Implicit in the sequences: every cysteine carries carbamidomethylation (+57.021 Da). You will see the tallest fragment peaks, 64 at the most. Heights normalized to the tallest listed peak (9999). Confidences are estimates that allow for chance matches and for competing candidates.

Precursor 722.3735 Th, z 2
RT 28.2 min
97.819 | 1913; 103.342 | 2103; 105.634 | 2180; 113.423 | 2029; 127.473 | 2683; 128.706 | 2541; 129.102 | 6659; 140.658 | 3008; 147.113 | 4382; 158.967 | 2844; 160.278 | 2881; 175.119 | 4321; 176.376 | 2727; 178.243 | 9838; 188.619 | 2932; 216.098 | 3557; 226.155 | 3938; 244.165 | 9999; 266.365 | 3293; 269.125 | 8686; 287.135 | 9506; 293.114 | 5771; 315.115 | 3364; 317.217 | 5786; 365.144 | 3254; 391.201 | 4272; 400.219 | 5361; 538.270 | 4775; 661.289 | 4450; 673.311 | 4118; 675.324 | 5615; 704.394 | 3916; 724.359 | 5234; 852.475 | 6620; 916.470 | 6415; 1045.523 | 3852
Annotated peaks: 147.113 (y1+), 244.165 (y2+), 391.201 (y3+), 538.270 (y4+), 675.324 (y5+), 916.470 (y7+), 287.135 (b3+), 400.219 (b4+), 129.102 (y1-H2O+), 226.155 (y2-H2O+), 852.475 (y7-CH4SO+), 269.125 (b3-H2O+)
Rank 1: ATNLQLQHFM(+15.99)PK [very high]
Error: -1.1 ppm | Intensity explained: 46% | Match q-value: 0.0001 | Measured neutral mass: 1442.732 Da

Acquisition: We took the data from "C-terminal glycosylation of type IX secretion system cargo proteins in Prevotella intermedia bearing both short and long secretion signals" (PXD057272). Sample: Prevotella intermedia ATCC 25611 = DSM 20706. The sample: strain: ATCC 25611; medium: brain-heart infusion and tryptic soy broth with hemin, vitamin K and cysteine; time: 24 h growth. Cleaved with trypsin. The instrument was Orbitrap Fusion Lumos.